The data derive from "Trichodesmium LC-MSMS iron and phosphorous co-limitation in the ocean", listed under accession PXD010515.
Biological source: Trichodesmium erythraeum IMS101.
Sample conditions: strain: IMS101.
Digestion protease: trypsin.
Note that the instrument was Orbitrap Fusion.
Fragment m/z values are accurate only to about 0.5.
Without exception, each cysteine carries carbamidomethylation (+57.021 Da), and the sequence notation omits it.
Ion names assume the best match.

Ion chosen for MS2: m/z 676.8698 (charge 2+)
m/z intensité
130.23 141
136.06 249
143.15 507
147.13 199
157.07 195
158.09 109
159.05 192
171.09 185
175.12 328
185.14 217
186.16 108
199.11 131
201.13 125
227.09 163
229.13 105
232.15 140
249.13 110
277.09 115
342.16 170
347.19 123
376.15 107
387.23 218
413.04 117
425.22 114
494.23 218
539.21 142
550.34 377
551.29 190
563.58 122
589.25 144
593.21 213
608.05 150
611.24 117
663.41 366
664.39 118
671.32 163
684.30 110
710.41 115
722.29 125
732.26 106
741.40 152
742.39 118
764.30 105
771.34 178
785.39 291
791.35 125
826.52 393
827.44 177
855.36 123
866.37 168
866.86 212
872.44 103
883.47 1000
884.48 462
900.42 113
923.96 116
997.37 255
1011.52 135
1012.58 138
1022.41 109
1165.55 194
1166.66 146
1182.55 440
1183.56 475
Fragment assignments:
  175.12 y1 +R
  387.23 y3 +IV
  550.34 y4 +Y
  663.41 y5 +L
  826.52 y6 +Y
  883.47 y7 +G
  1011.52 y8 +Q
  563.58 y9++ +N
  1182.55 y10 +G
  171.09 b2 +AV
  342.16 b4 +GN
  157.07 y1-H2O
  1165.55 y10-NH3
  785.39 b8-H2O
  143.15 a2
  136.06 imm(Y)
  664.39 y5 M+1
  827.44 y6 M+1
  884.48 y7 M+1
  1166.66 y10-NH3 M+1
Shortlist:
1) AVGNQGYLYIVR (almost certain)
Matched intensity: 48%; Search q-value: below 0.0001; Protein match: 33 kDa chaperonin (hslO, Q112R6); Residues: 111-122; Organism: Trichodesmium erythraeum; Residues the ladder does not order: A1-V2, I10-V11